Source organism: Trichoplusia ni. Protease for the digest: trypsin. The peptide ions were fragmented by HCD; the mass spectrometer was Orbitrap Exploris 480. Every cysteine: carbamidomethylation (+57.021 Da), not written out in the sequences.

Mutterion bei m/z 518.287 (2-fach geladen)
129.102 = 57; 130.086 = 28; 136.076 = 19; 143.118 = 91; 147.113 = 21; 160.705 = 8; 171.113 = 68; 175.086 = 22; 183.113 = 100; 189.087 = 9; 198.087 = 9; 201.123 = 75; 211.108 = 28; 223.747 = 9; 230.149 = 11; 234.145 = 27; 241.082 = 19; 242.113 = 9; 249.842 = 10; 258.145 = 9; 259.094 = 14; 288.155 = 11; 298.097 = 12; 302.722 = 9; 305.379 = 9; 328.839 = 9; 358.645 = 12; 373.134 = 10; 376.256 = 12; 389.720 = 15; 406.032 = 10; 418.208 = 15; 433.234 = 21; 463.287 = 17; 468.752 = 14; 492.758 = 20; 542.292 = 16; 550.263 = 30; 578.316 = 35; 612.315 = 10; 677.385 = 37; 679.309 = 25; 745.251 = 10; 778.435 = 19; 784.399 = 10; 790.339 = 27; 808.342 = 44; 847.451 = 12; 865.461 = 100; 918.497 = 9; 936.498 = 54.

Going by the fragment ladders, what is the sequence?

Neutral mass 1034.559 Da (precursor m/z 518.287, 2+).

With water plus a proton (19.018) as the starting point, the y ladder from the C-terminus reads:
y1 147.113: +128.095 = K
y3 376.256: +229.143 = a gap (could be K + T, in either order)
y4 463.287: +87.031 = S
y5 578.316: +115.029 = D
y6 677.385: +99.069 = V
y7 778.435: +101.050 = T
y8 865.461: +87.026 = S
y9 936.498: +71.037 = A
Interval from the last y ion to the full peptide (MH+): 99.07 = V

Reading the b ions from the N-terminus, with a proton (1.007) as the start:
b2 171.113: +170.106 = a gap (could be A + V, or G + L/I, in either order)
b3 258.145: +87.032 = S

Reading, N- to C-terminus: VASTVDS[229.143 Da]K (unresolved stretches are given as masses).

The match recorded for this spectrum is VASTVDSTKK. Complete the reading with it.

TK weighs 229.143, for the gap of 229.143.
Its calculated mass is 1034.561 Da, and the precursor gives 1034.559.

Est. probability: 99%
Fragment annotation:
129.102	y_1-18
130.086	y_1-17
143.118	a_2
147.113	y_1
171.113	b_2
183.113	int(TV-18)
189.087	int(ST)
201.123	int(TV)
230.149	a_3
258.145	b_3
288.155	int(STV)
376.256	y_3
389.720	y_7(2+)
433.234	y_8(2+)
463.287	y_4
468.752	y_9(2+)
578.316	y_5
677.385	y_6
778.435	y_7
847.451	y_8-18
865.461	y_8
918.497	y_9-18
936.498	y_9